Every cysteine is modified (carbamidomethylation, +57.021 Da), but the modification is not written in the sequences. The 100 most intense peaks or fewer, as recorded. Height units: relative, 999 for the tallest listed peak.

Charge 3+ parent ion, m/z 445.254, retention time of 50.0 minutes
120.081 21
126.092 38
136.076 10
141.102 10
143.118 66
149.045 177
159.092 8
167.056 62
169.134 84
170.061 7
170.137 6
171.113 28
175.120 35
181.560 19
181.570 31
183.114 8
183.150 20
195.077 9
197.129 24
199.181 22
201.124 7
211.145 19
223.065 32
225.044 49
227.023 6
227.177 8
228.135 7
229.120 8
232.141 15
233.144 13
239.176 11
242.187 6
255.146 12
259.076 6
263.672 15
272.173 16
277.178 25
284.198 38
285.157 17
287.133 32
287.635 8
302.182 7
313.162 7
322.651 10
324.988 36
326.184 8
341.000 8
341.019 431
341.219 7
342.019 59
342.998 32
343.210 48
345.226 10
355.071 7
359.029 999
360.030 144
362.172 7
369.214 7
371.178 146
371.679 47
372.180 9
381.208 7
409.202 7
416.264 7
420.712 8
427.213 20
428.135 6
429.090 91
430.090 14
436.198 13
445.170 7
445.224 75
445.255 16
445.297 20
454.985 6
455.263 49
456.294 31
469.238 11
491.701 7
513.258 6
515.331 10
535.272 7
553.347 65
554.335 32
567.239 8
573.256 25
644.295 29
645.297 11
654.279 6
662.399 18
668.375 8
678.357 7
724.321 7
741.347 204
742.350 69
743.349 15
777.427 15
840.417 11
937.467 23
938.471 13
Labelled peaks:
mz,ion
741.347,y6
371.178,y6++
742.350,y6 M+1
143.118,a2
371.679,y6++ M+1
284.198,b3
175.120,y1
287.133,y4++
644.295,y5
171.113,b2
573.256,y4
937.467,y8
445.255,precursor+++
743.349,y6 M+2
938.471,y8 M+1
436.198,y3
840.417,y7
645.297,y5 M+1
469.238,y8++
322.651,y5++
372.180,y6++ M+2
287.635,y4++ M+1
567.239,int(PAHCT)
420.712,y7++
724.321,y6-NH3
362.172,y6-H2O++
Plausible peptides:
  GLLLPVPAHCTR: near certain
Mods: only the fixed ones
Chemical formula: C59H100N18O15S
Monoisotopic mass: 1332.7336 Da
Bond coverage: 9 of 11
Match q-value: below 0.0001
Protein match: General transcription and DNA repair factor IIH subunit SSL1 (SSL1, Q04673)
Position in protein: 219-230
Species: Saccharomyces cerevisiae
Order taken from the database: G1-L2, C10-T11

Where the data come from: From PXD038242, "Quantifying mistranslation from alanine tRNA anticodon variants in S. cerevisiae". Species: Saccharomyces cerevisiae. Sample conditions: material: cells; medium: medium lacking leucine and uracil. The protease here was trypsin. Instrument: Orbitrap Eclipse; fragmentation: HCD.